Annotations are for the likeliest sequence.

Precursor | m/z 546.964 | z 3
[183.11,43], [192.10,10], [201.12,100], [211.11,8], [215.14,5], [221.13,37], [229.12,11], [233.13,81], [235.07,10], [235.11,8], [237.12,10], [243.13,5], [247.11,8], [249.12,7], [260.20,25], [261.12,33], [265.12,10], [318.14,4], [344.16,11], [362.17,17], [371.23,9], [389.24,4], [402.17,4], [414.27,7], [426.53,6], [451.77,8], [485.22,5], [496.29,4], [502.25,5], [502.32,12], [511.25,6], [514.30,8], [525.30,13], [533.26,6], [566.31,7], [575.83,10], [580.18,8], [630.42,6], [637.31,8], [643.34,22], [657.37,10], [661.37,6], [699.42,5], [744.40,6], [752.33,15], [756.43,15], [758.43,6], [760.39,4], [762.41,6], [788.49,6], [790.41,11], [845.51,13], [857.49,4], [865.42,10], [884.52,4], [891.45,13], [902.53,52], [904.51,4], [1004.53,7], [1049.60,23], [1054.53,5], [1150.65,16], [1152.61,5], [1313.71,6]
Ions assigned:
| m/z | ion |
|---|---|
| 260.20 | y2 +IK |
| 389.24 | y3 +E |
| 502.32 | y4 +L |
| 630.42 | y5 +K |
| 788.49 | y7 +GT |
| 845.51 | y8 +G |
| 902.53 | y9 +G |
| 451.77 | y9 2+ |
| 1049.60 | y10 +F |
| 525.30 | y10 2+ |
| 1150.65 | y11 +T |
| 575.83 | y11 2+ |
| 1313.71 | y12 +Y |
| 229.12 | b2 +EV |
| 371.23 | y3-H2O |
| 884.52 | y9-H2O |
| 211.11 | b2-H2O |
| 201.12 | a2 |
| 344.16 | int PYT-H2O |
| 362.17 | int PYT |
Likeliest peptide: EVPYTFGGGTKLEIK
Reliability: 99%
Modifications: none | Molecular formula: C76H119N17O23 | Bond coverage: 11 of 14 | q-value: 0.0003 | Residues the ladder does not order: E1-V2, G9-T10, I14-K15

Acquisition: Digestion: trypsin. Mass spectrometer Q Exactive, fragmentation HCD.